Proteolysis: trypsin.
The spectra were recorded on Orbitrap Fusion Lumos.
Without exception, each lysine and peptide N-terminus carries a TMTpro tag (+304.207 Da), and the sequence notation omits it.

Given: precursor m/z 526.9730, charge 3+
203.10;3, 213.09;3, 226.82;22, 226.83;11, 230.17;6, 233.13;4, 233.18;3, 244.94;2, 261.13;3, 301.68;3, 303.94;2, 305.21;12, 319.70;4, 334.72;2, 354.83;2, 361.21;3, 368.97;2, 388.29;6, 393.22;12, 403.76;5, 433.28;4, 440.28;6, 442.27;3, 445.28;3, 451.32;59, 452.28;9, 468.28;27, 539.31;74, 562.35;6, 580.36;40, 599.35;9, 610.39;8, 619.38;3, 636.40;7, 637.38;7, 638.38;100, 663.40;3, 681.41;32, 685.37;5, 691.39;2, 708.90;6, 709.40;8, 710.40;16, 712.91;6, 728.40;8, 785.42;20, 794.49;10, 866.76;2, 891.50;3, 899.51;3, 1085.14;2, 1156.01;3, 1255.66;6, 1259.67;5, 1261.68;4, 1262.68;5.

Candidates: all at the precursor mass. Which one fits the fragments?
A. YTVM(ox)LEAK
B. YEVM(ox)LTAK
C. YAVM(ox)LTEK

Pick C, YAVM(ox)LTEK. Counting the matched b and y ions gives 2 for A, 3 for B and 8 for C.

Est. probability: 0.99
Peak annotations: 451.32 (y1) | 580.36 (y2) | 681.41 (y3) | 794.49 (y4) | 468.28 (b1) | 539.31 (b2) | 638.38 (b3) | 785.42 (b4) | 562.35 (y2-H2O) | 663.40 (y3-H2O) | 440.28 (a1) | 610.39 (a3) | 233.13 (int. M(ox)L-CO) | 261.13 (int. M(ox)L) | 305.21 (tag ion)